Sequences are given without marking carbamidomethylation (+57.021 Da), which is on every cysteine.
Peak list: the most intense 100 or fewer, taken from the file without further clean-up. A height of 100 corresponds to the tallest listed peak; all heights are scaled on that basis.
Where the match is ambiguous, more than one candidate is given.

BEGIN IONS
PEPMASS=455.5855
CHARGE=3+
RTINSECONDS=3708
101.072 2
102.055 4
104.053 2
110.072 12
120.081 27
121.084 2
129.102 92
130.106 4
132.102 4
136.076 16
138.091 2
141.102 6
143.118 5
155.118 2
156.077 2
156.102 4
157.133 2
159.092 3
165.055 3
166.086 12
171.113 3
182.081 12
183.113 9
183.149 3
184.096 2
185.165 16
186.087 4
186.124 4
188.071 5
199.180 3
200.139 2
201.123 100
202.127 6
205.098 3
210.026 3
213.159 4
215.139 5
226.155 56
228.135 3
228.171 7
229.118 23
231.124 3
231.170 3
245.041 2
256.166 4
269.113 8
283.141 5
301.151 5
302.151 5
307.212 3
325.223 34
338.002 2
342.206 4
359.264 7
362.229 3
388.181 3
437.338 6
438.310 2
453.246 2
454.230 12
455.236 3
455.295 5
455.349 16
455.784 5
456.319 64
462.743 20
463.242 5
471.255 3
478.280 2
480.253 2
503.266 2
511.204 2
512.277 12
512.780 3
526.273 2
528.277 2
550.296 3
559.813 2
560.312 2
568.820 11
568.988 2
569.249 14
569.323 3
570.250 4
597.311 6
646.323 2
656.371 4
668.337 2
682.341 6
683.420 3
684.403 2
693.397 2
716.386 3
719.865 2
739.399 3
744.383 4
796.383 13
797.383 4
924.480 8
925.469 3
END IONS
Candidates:
1. DLLVKNLN(deam)GKSY (confidence 0.98)
PTMs: deamidation on N8 | Elemental formula: C61H101N15O20 | Calculated mass: 1363.7347 Da | Intensity explained: 32% | Cleavages seen: 7 of 11 | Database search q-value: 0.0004 | Species: Homo sapiens | Precursor neutral mass: 1363.735 Da | Residues whose order the peaks leave open: D1-L2, L7-K10
Annotated peaks: a2 = 201.123; b2 = 229.118; y8^2+ = 462.743; imm(Y) = 136.076; y7 = 796.383; y1 = 182.081; y9^2+ = 512.277; y10^2+ = 568.820; y8 = 924.480; y2 = 269.113; a2 iso1 = 202.127; y6 = 682.341; internal LVKN = 455.295; internal N(deam)GK = 301.151; y8^2+ iso1 = 463.242; b3 = 342.206; y7 iso1 = 797.383; y9^2+ iso1 = 512.780; internal N(deam)GKS = 388.181; internal KNLN(deam) = 471.255; y10^2+ iso1 = 569.323; y10-17^2+ = 560.312; y10-18^2+ = 559.813

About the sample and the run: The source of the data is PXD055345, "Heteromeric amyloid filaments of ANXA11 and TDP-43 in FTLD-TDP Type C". Species sampled: Homo sapiens. The sample: material: prefrontal cortex, sarkosyl-insoluble filament extract; clinical group: FTLD-TDP type C; extract: sarkosyl-insoluble, chymotrypsin digest; fraction: 3. The peptides come from proteins digested with chymotrypsin. The fragmentation method was HCD, and the measurements were made on Q Exactive Plus.